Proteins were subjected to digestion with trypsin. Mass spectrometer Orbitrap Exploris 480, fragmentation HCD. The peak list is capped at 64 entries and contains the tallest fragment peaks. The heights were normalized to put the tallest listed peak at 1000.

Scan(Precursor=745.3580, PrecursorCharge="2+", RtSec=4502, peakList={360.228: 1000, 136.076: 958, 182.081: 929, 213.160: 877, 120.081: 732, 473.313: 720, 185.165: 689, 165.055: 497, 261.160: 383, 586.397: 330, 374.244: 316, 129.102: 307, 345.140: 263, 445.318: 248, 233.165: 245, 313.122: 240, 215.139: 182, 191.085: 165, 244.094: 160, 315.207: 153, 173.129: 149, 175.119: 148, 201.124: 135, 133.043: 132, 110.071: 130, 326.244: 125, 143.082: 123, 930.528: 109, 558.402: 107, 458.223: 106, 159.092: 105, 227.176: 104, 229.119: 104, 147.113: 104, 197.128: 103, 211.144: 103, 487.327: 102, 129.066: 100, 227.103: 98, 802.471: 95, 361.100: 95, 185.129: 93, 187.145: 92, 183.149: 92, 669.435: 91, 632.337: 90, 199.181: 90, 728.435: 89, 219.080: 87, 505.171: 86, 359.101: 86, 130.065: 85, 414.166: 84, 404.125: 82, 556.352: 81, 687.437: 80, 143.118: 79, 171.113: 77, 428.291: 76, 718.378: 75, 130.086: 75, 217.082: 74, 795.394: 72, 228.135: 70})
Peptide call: VLFLITDQC[+57.0215]SMY
Estimated probability: 0.99
Modifications: carbamidomethylation on C9; Formula: C67H104N14O20S2; Calculated monoisotopic mass: 1488.6993 Da; Matched intensity: 72%; Bond coverage: 8 of 11; Residues the ladder does not order: V1-L2, T6-D7, C9-S10
Explained peaks:
- y1, 182.081
- y2, 313.122
- b2, 213.160
- b3, 360.228
- b4, 473.313
- b5, 586.397
- b7, 802.471
- b8, 930.528
- b6-18, 669.435
- a2, 185.165
- a4, 445.318
- a5, 558.402
- int. IT-28, 187.145
- int. SM-28, 191.085
- int. IT-18, 197.128
- int. LI-28, 199.181
- int. IT, 215.139
- int. TD, 217.082
- int. SM, 219.080
- int. LI, 227.176
- int. LF-28, 233.165
- int. DQ, 244.094
- int. LF, 261.160
- int. TDQ, 345.140
- int. LFL, 374.244
- int. DQC[+57.0215], 404.125
- int. ITDQ, 458.223
- int. LFLI, 487.327
- int. TDQC[+57.0215], 505.171
- imm. F, 120.081
- imm. C(cam), 133.043
- imm. Y, 136.076